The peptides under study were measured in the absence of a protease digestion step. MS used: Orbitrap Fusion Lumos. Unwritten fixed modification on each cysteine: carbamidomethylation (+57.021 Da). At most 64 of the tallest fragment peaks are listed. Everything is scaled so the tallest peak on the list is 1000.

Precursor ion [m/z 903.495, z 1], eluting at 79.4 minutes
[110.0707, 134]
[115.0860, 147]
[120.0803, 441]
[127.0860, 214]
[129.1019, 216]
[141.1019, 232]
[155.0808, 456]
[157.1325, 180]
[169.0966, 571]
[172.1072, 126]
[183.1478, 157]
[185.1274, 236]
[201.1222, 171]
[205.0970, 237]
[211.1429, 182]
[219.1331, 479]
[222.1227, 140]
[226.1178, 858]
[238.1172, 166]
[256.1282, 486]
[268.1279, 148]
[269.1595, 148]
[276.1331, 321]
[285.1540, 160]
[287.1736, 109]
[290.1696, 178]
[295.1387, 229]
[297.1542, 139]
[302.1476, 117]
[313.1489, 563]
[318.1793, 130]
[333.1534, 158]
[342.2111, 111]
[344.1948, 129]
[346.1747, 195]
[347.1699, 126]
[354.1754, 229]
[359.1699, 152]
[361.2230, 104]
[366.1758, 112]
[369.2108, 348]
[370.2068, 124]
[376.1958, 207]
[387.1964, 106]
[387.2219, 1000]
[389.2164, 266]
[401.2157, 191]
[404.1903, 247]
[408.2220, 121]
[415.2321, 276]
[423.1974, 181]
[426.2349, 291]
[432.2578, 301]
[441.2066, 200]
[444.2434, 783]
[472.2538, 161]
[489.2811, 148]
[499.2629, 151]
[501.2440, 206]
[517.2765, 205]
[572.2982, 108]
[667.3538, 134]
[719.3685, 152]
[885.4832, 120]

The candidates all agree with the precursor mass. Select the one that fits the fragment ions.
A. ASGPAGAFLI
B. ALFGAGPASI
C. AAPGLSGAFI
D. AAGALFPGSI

Which one? B, ALFGAGPASI. Matched fragment ions of the b and y series: 2 for A, 9 for B, 1 for C and 1 for D.

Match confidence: 0.99
Assigned peaks: 219.1331 = y2; 290.1696 = y3; 387.2219 = y4; 444.2434 = y5; 572.2982 = y7; 719.3685 = y8; 185.1274 = b2; 389.2164 = b4; 517.2765 = b6; 201.1222 = y2-H2O; 369.2108 = y4-H2O; 426.2349 = y5-H2O; 499.2629 = b6-H2O; 667.3538 = b8-H2O; 157.1325 = a2; 361.2230 = a4; 489.2811 = a6; 885.4832 = parent-H2O; 226.1178 = int AGP; 238.1172 = int PAS-H2O; 256.1282 = int PAS; 276.1331 = int FGA; 297.1542 = int AGPA; 313.1489 = int GPAS; 318.1793 = int LFG; 333.1534 = int FGAG; 120.0803 = Imm-F